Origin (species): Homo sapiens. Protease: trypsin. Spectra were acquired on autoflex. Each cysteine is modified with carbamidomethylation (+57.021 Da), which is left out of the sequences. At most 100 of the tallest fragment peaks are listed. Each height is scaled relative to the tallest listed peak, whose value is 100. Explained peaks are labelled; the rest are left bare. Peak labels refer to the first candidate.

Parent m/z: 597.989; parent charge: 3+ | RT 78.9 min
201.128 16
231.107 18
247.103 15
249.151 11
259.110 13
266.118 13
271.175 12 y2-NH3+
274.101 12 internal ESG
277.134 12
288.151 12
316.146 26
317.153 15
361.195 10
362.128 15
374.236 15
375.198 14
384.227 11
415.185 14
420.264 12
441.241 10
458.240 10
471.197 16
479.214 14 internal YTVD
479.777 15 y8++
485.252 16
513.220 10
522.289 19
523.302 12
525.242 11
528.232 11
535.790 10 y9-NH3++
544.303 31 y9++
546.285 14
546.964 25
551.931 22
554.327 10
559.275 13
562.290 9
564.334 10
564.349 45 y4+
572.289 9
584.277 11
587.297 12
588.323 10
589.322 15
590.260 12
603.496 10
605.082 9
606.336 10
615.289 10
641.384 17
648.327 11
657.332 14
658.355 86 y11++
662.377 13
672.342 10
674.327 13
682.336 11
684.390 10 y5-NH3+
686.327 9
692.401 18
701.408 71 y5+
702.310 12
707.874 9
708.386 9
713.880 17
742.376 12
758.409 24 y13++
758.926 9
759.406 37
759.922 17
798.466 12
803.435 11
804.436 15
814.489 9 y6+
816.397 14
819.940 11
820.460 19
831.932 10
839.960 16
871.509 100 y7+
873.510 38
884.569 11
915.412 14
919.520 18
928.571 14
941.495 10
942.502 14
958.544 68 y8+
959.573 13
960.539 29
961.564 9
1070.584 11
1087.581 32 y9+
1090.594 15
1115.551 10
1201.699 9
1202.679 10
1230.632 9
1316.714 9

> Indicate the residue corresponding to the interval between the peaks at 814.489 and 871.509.
Gap 57.020: glycine (G), residue mass 57.021.

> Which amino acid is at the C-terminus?
Arginine, written R.

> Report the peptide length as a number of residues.
Length: 15 residues.

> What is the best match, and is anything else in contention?
LYTVDLESGLHYLLR
Probability correct: 99%
Runners-up: none close